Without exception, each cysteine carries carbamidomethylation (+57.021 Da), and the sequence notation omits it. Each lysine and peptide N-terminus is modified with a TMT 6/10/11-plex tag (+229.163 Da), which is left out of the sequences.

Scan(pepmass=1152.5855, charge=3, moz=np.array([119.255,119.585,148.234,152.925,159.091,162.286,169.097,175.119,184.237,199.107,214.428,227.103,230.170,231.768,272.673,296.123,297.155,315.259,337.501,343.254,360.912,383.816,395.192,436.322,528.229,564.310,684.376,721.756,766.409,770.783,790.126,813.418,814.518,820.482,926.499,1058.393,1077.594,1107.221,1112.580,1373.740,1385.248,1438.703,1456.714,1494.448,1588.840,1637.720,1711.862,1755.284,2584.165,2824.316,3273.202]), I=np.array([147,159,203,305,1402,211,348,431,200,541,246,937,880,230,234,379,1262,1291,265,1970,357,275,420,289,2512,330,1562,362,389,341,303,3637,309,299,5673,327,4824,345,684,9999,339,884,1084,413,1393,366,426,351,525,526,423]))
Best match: IPEDEIWQSEPESVDVPAQPITTTFLER (good, 90%)
PTMs: only the fixed ones
Formula: C152[13C]4H240N35[15N]O52
Precursor error: -0.0 ppm
Matched intensity: 79%
Backbone bonds with an ion: 11 of 27
Order not shown by the fragments: P2-D4, Q8-E10, P11-V16, P17-Q19, P20-T22, F25-E27
Annotated peaks: imm. W 159.091; int. PA 169.097; y1 175.119; int. PE-CO 199.107; int. PE 227.103; cleaved tag 230.170; int. PAQ 297.155; a1 315.259; b1 343.254; int. PESVD 528.229; y4 564.310; b4 684.376; y6 766.409; b5 813.418; b6 926.499; y9 1077.594; b7 1112.580; y12 1373.740; b10-H2O 1438.703; b10 1456.714

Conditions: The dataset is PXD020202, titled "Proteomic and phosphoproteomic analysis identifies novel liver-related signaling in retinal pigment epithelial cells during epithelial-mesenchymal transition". Organism(s): Homo sapiens. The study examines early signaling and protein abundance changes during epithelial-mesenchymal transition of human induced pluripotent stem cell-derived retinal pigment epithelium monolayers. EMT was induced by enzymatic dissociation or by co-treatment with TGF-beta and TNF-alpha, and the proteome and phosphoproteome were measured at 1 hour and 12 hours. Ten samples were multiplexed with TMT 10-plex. Recorded for this sample: strain: hiPSC-derived retinal pigment epithelium (from IMR-90 fibroblast iPSCs); material: cells. Peptides were produced with trypsin as the protease. Instrument for these spectra: Q Exactive. These are deconvoluted peaks, so an ion of higher charge, the precursor included, can appear at its 1+ m/z.